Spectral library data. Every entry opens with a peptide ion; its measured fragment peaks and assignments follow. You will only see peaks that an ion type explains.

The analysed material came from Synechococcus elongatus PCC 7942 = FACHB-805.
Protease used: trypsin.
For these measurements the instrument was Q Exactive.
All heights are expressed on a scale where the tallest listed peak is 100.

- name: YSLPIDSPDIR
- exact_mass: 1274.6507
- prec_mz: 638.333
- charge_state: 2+
Mz 136.076 Int 36 [immonium Y]; Mz 158.092 Int 3 [y1-NH3]; Mz 173.128 Int 5 [int(SL-CO)];
Mz 175.119 Int 16 [y1]; Mz 183.149 Int 52 [int(LP-CO)]; Mz 201.123 Int 4 [int(SL)];
Mz 211.144 Int 13 [int(LP)]; Mz 213.087 Int 5 [int(PD)]; Mz 223.108 Int 22 [a2];
Mz 233.092 Int 27 [b2-H2O]; Mz 251.102 Int 19 [b2]; Mz 271.176 Int 3 [y2-NH3];
Mz 288.203 Int 100 [y2]; Mz 326.170 Int 12 [int(PID)]; Mz 346.176 Int 7 [b3-H2O];
Mz 413.202 Int 8 [int(PIDS)]; Mz 456.742 Int 12 [y8++]; Mz 483.255 Int 5 [y4-NH3];
Mz 500.284 Int 6 [y4]; Mz 587.314 Int 45 [y5]; Mz 625.282 Int 5 [int(PIDSPD)];
Mz 702.341 Int 41 [y6]; Mz 815.424 Int 17 [y7]; Mz 895.455 Int 3 [y8-NH3];
Mz 912.477 Int 60 [y8]
Estimated confidence: high

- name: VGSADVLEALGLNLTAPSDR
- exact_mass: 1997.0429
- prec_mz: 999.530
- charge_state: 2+
Mz 175.119 Int 73 [y1]; Mz 226.119 Int 20 [b3-H2O]; Mz 274.103 Int 13 [int(SAD)];
Mz 331.124 Int 32 [int(GSAD)]; Mz 412.183 Int 44 [b5-H2O]; Mz 430.192 Int 51 [b5];
Mz 457.203 Int 22 [y4-NH3]; Mz 474.230 Int 76 [y4]; Mz 545.266 Int 31 [y5];
Mz 646.313 Int 26 [y6]; Mz 873.438 Int 29 [y8]; Mz 986.522 Int 23 [y9];
Mz 1043.547 Int 100 [y10]; Mz 1156.633 Int 48 [y11]; Mz 1227.662 Int 56 [y12];
Mz 1356.711 Int 48 [y13]; Mz 1357.713 Int 49 [y13 isotope]; Mz 1469.790 Int 48 [y14]
Estimated confidence: high

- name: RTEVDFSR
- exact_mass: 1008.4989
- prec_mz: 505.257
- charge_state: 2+
Mz 112.087 Int 39 [immonium R-NH3]; Mz 120.081 Int 61 [immonium F]; Mz 157.108 Int 17 [y1-H2O];
Mz 158.092 Int 40 [y1-NH3]; Mz 175.119 Int 89 [y1]; Mz 203.103 Int 4 [int(TE-CO)];
Mz 207.113 Int 6 [int(FS-CO)]; Mz 213.087 Int 6 [int(TE-H2O)]; Mz 231.097 Int 7 [int(TE)];
Mz 235.108 Int 7 [int(FS)]; Mz 241.129 Int 5 [b2-NH3]; Mz 245.124 Int 26 [y2-NH3];
Mz 262.151 Int 9 [y2]; Mz 359.204 Int 5 [a3]; Mz 370.171 Int 10 [b3-NH3];
Mz 387.198 Int 20 [b3]; Mz 391.209 Int 7 [y3-H2O]; Mz 392.192 Int 9 [y3-NH3];
Mz 409.219 Int 87 [y3]; Mz 458.273 Int 4 [a4]; Mz 469.240 Int 4 [b4-NH3];
Mz 486.266 Int 11 [b4]; Mz 496.251 Int 21 [precursor-H2O++]; Mz 496.744 Int 58 [precursor-NH3++];
Mz 524.245 Int 8 [y4]; Mz 584.266 Int 31 [b5-NH3]; Mz 601.293 Int 100 [b5];
Mz 623.314 Int 14 [y5]; Mz 748.363 Int 18 [b6]; Mz 752.355 Int 18 [y6];
Mz 807.402 Int 11 [a7]; Mz 818.373 Int 5 [b7-NH3]; Mz 835.392 Int 13 [b7];
Mz 853.405 Int 31 [y7]
Estimated confidence: high

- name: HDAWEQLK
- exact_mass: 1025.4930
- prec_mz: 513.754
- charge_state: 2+
Mz 101.071 Int 11 [immonium Q]; Mz 102.055 Int 4 [immonium E]; Mz 110.072 Int 100 [immonium H];
Mz 129.102 Int 20 [y1-H2O]; Mz 130.086 Int 17 [y1-NH3]; Mz 147.113 Int 20 [y1];
Mz 159.091 Int 12 [immonium W]; Mz 225.098 Int 2 [a2]; Mz 235.082 Int 3 [b2-H2O];
Mz 240.098 Int 2 [int(EQ-H2O)]; Mz 253.093 Int 29 [b2]; Mz 258.108 Int 4 [int(EQ)];
Mz 258.124 Int 5 [int(AW)]; Mz 260.197 Int 8 [y2]; Mz 306.119 Int 10 [b3-H2O];
Mz 316.129 Int 3 [int(WE)]; Mz 324.130 Int 9 [b3]; Mz 370.244 Int 4 [y3-H2O];
Mz 371.228 Int 5 [y3-NH3]; Mz 373.151 Int 5 [int(DAW)]; Mz 387.165 Int 2 [int(AWE)];
Mz 388.255 Int 3 [y3]; Mz 444.187 Int 3 [int(WEQ)]; Mz 482.214 Int 4 [a4];
Mz 502.192 Int 4 [int(DAWE)]; Mz 510.211 Int 7 [b4]; Mz 517.298 Int 3 [y4];
Mz 639.252 Int 13 [b5]; Mz 749.298 Int 2 [b6-H2O]; Mz 767.309 Int 8 [b6];
Mz 774.413 Int 4 [y6]; Mz 889.440 Int 6 [y7]
Estimated confidence: high

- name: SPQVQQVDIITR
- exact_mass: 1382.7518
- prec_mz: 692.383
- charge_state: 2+
Mz 101.071 Int 100 [immonium Q]; Mz 157.097 Int 35 [a2]; Mz 158.092 Int 4 [y1-NH3];
Mz 167.082 Int 6 [b2-H2O]; Mz 175.119 Int 25 [y1]; Mz 185.092 Int 20 [b2];
Mz 198.124 Int 5 [int(PQ-CO)]; Mz 200.139 Int 46 [int(QV-CO)]; Mz 215.139 Int 4 [int(IT)];
Mz 226.118 Int 34 [int(PQ)]; Mz 228.134 Int 39 [int(QV)]; Mz 257.124 Int 7 [int(QQ)];
Mz 259.140 Int 6 [y2-NH3]; Mz 276.166 Int 13 [y2]; Mz 295.140 Int 11 [b3-H2O];
Mz 313.150 Int 30 [b3]; Mz 325.187 Int 10 [int(PQV)]; Mz 356.193 Int 7 [int(QVQ)];
Mz 384.224 Int 9 [a4]; Mz 389.251 Int 15 [y3]; Mz 412.218 Int 13 [b4];
Mz 477.771 Int 5 [y8-H2O++]; Mz 502.334 Int 42 [y4]; Mz 540.278 Int 4 [b5];
Mz 591.335 Int 5 [y10-H2O++]; Mz 617.361 Int 20 [y5]; Mz 640.353 Int 4 [y11-NH3++];
Mz 648.865 Int 5 [y11++]; Mz 716.429 Int 20 [y6]; Mz 826.476 Int 4 [y7-H2O];
Mz 827.462 Int 5 [y7-NH3]; Mz 844.487 Int 32 [y7]; Mz 954.536 Int 8 [y8-H2O];
Mz 955.522 Int 18 [y8-NH3]; Mz 972.546 Int 56 [y8]; Mz 1071.615 Int 41 [y9];
Mz 1182.650 Int 11 [y10-NH3]; Mz 1199.673 Int 15 [y10]
Estimated confidence: high

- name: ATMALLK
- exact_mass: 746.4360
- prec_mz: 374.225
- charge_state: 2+
Mz 104.053 Int 55 [immonium M]; Mz 129.102 Int 61 [y1-H2O]; Mz 130.086 Int 43 [y1-NH3];
Mz 145.097 Int 100 [a2]; Mz 147.113 Int 91 [y1]; Mz 155.082 Int 10 [b2-H2O];
Mz 157.133 Int 16 [int(AL-CO)]; Mz 173.092 Int 48 [b2]; Mz 175.090 Int 19 [int(MA-CO)];
Mz 185.128 Int 29 [int(AL)]; Mz 203.085 Int 88 [int(MA)]; Mz 205.101 Int 26 [int(TM-CO)];
Mz 215.085 Int 11 [int(TM-H2O)]; Mz 233.095 Int 23 [int(TM)]; Mz 242.186 Int 16 [y2-H2O];
Mz 260.197 Int 83 [y2]; Mz 286.122 Int 11 [b3-H2O]; Mz 298.212 Int 5 [int(ALL)];
Mz 304.132 Int 44 [b3]; Mz 316.169 Int 79 [int(MAL)]; Mz 417.216 Int 9 [int(TMAL)];
Mz 444.318 Int 54 [y4]; Mz 575.358 Int 40 [y5]; Mz 676.406 Int 17 [y6]
Estimated confidence: high